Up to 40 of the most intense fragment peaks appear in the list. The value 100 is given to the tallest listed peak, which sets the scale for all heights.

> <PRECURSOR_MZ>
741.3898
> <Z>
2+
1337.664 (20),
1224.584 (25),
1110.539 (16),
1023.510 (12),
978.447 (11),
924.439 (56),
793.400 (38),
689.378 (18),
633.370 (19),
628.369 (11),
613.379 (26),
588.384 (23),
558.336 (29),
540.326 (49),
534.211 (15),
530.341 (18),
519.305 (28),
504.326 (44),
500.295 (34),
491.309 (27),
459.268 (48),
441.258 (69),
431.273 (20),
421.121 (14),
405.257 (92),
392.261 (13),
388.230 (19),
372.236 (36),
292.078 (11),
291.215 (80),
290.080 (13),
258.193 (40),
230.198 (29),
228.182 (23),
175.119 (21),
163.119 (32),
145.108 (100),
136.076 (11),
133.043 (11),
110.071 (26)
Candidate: [+144.1021]-INSVMC[+57.0215]EVNK[+144.1021]
Confidence: 0.99
Next best: nothing close
Modified residues: an iTRAQ 4-plex tag on the N-terminus, carbamidomethylation on C6 and an iTRAQ 4-plex tag on K10; Precursor error: +2.0 ppm; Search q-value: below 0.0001; Protein match: BAG family molecular chaperone regulator 5 (Bag5, Q8CI32); Location: 186-195; Measured neutral mass: 1480.765 Da; Stretches of unproven order: none
Assigned peaks:
133.043 immonium C(cam)
145.108 whole tag
230.198 a1
258.193 b1
290.080 C[+57.0215]E internal
291.215 y1
292.078 MC[+57.0215] internal
372.236 b2
388.230 y2-NH3
405.257 y2
421.121 MC[+57.0215]E internal
431.273 a3
441.258 b3-H2O
459.268 b3
504.326 y3
530.341 a4
540.326 b4-H2O
558.336 b4
633.370 y4
689.378 b5
793.400 y5
924.439 y6
978.447 b7
1023.510 y7
1110.539 y8
1224.584 y9

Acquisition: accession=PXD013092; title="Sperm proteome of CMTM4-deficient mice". The sample was prepared from Mus musculus. Sample conditions: material: sperm; itraq mix: Cmtm4 knockout and wild type. Proteins were proteolysed with trypsin. Instrument of acquisition: Q Exactive.